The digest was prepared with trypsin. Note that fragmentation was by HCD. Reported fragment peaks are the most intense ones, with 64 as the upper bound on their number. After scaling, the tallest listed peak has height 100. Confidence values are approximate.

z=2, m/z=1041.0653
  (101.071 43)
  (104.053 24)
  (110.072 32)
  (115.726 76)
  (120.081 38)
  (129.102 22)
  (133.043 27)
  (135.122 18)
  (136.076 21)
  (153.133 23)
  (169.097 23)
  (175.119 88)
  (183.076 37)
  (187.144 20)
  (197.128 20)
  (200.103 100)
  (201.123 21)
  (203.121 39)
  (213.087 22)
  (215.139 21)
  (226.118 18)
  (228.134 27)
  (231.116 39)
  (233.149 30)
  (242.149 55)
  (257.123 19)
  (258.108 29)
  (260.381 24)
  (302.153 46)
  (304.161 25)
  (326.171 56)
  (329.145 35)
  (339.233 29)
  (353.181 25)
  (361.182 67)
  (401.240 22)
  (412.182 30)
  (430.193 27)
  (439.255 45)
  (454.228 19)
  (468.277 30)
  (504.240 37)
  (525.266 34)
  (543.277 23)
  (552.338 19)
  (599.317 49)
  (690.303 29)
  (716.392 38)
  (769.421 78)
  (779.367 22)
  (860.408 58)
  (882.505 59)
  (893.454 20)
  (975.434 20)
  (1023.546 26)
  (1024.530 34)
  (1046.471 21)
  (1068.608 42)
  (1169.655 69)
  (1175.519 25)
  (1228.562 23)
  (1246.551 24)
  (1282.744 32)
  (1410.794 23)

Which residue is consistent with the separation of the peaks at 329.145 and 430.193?
Spacing 101.048 -> threonine (T), residue mass 101.048.

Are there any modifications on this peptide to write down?
Yes. Modification(s): a heavy SILAC label on K19.

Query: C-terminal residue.
Lysine [K].

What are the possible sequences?
AQETLQQLTSVLGLMESVK(+6.02)
Posterior probability: 99%

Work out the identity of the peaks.
101.071: immonium Q | 104.053: immonium M | 135.122: y1-H2O | 153.133: y1 | 183.076: b2-NH3 | 200.103: b2 | 302.153: internal-GLM | 329.145: b3 | 339.233: y3 | 401.240: internal-LTSV | 412.182: b4-H2O | 430.193: b4 | 468.277: y4 | 525.266: b5-H2O | 543.277: b5 | 599.317: y5 | 769.421: y7 | 882.505: y8 | 1068.608: y10 | 1169.655: y11 | 1282.744: y12 | 1410.794: y13

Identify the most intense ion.
m/z: 200.103 | Ion: b2 | Description: the first 2 residues (AQ), charge 1+

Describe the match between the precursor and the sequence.
Calculated m/z 1041.0663 implies an error of -1.0 ppm.

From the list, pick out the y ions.
y1, y3, y4, y5, y7, y8, y10, y11, y12 and y13.

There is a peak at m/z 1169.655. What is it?
The ion y11 accounts for m/z 1169.655: the last 11 residues (TSVLGLMESVK), charge 1+.